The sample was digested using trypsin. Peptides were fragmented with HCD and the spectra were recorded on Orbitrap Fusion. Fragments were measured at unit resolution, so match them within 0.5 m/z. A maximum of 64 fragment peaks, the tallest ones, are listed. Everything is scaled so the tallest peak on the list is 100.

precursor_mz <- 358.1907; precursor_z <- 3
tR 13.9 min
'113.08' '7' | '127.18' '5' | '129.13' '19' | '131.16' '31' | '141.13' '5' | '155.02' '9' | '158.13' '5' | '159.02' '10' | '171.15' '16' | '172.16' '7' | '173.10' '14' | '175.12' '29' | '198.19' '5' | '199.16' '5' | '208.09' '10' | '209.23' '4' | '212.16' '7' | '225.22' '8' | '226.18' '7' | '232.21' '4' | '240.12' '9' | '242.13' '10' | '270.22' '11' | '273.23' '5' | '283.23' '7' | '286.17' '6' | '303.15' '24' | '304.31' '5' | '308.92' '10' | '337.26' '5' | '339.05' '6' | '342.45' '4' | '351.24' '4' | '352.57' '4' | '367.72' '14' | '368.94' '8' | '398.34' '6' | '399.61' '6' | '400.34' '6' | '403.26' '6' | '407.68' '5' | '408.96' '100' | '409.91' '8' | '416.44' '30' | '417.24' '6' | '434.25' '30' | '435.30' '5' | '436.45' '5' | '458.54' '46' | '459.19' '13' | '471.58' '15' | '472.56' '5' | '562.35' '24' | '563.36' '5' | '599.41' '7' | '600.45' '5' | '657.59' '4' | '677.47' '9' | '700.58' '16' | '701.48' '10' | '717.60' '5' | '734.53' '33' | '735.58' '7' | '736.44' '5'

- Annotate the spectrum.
  158.13 is y1-NH3, 175.12 is y1, 232.21 is y2, 242.13 is b2, 286.17 is y3-NH3, 303.15 is y3, 367.72 is y7++, 416.44 is y8++, 434.25 is y4, 435.30 is y4 13C, 562.35 is y5, 563.36 is y5 13C, 677.47 is y6, 734.53 is y7, 735.58 is y7 13C

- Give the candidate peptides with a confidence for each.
  IQPGDKMAGR, probability 99%

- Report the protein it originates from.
  DNA-directed RNA polymerase subunit beta (rpoB, A9W8N8), residues 1080 to 1089.

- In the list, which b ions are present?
  b2.

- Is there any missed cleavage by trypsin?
  Yes; the enzyme missed 1, after K6.

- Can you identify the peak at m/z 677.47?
  The annotation at m/z 677.47 is y6, which stands for the last 6 residues (DKMAGR), charge 1+.